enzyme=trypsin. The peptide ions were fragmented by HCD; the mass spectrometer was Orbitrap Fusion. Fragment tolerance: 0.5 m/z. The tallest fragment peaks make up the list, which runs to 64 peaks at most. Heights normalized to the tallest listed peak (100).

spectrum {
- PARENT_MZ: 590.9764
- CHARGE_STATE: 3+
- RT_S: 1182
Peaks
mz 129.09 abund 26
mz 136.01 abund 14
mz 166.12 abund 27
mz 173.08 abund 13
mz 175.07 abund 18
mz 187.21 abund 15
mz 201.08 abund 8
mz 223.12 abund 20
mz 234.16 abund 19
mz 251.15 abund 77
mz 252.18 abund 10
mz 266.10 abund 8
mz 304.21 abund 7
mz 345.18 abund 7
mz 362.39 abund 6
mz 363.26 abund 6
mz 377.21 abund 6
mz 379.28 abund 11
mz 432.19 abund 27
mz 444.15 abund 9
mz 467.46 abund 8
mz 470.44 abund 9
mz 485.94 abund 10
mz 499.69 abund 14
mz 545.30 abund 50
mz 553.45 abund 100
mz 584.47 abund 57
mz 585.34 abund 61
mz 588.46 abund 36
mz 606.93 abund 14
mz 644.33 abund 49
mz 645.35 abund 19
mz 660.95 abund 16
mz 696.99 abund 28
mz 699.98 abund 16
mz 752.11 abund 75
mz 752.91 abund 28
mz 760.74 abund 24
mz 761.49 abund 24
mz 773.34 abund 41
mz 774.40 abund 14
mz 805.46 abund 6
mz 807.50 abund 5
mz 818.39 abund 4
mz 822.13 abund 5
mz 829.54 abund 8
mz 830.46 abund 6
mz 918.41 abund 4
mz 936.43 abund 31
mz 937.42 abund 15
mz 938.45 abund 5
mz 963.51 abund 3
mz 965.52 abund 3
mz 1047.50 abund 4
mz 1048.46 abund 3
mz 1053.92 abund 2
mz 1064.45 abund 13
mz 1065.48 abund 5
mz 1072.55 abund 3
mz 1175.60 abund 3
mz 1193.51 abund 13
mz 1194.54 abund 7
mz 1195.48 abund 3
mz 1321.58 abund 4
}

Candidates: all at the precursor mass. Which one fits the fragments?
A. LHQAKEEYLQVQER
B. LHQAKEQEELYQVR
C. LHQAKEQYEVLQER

C

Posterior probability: 0.99
Peaks accounted for: 136.01 -> Y immonium, 175.07 -> y1, 223.12 -> a2, 251.15 -> b2, 304.21 -> y2, 379.28 -> b3, 432.19 -> y3, 499.69 -> b8^2, 545.30 -> y4, 553.45 -> y13^3, 588.46 -> y9-H2O^2, 644.33 -> y5, 645.35 -> y5 iso1, 696.99 -> y11^2, 760.74 -> y12^2, 773.34 -> y6, 774.40 -> y6 iso1, 818.39 -> b7-NH3, 829.54 -> y13^2, 918.41 -> y7-H2O, 936.43 -> y7, 937.42 -> y7 iso1, 1047.50 -> y8-NH3, 1048.46 -> y8-NH3 iso1, 1064.45 -> y8, 1065.48 -> y8 iso1, 1175.60 -> y9-H2O, 1193.51 -> y9, 1194.54 -> y9 iso1